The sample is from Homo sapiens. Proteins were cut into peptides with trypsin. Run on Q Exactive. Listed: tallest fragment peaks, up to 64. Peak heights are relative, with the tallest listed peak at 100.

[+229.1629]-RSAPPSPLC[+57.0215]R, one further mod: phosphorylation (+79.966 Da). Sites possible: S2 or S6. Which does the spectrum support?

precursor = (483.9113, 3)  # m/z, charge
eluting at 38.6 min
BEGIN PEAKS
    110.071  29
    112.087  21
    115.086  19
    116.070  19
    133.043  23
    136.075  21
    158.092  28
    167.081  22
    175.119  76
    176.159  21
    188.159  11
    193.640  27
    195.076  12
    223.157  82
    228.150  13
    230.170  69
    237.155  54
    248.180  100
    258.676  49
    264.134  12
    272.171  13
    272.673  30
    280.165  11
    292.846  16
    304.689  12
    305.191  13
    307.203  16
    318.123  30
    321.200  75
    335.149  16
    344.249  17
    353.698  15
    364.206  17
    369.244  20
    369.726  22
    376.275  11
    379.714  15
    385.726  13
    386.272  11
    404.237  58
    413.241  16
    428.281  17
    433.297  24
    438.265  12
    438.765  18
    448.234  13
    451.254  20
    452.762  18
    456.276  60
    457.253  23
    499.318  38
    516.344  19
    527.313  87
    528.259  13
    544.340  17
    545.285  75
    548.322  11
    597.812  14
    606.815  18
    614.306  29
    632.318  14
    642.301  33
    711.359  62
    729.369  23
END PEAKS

Modification site S6, peptide [+229.1629]-RSAPPS[+79.9663]PLC[+57.0215]R. Fits S6, not S2: b2^2 at 237.155, b3^2 at 272.673 and b4^2 at 321.200.

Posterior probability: 0.99
Fragment matches:
175.119 y1
335.149 y2
448.234 y3
545.285 y4
386.272 b1
193.640 b1^2
237.155 b2^2
544.340 b3
272.673 b3^2
321.200 b4^2
369.726 b5^2
158.092 y1-NH3
318.123 y2-NH3
528.259 y4-NH3
614.306 y5-H3PO4
711.359 y6-H3PO4
456.276 b2-NH3
228.150 b2-H2O^2
527.313 b3-NH3
404.237 b6-H3PO4^2
452.762 b7-H3PO4^2
516.344 a3
451.254 p-H3PO4^3
112.087 imm. R-NH3
133.043 imm. C(cam)
230.170 tag ion